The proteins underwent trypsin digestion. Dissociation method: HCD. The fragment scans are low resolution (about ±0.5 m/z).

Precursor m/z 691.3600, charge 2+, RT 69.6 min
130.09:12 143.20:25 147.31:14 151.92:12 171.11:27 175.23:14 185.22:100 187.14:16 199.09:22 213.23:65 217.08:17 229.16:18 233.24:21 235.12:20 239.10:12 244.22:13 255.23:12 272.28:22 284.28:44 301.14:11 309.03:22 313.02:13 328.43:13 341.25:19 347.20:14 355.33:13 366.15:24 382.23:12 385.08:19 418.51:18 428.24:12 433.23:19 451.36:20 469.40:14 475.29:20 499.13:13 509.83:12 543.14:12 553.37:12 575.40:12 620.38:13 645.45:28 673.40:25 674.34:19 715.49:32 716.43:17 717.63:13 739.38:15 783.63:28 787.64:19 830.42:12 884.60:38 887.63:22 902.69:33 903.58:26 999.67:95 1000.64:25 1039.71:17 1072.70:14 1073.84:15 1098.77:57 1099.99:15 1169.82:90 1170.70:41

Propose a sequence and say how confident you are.
LVAVDTYSNFPR
Confidence: 99%

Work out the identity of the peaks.
175.23 y(1) | 185.22 a(2) | 213.23 b(2) | 255.23 y(2)-NH3 | 272.28 y(2) | 284.28 b(3) | 355.33 a(4) | 620.38 y(5) | 783.63 y(6) | 884.60 y(7) | 999.67 y(8) | 1000.64 y(8) iso1 | 1098.77 y(9) | 1169.82 y(10) | 1170.70 y(10) iso1

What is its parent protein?
Metal binding protein, putative (DR_B0007, Q9RZV4), residues 126 to 137.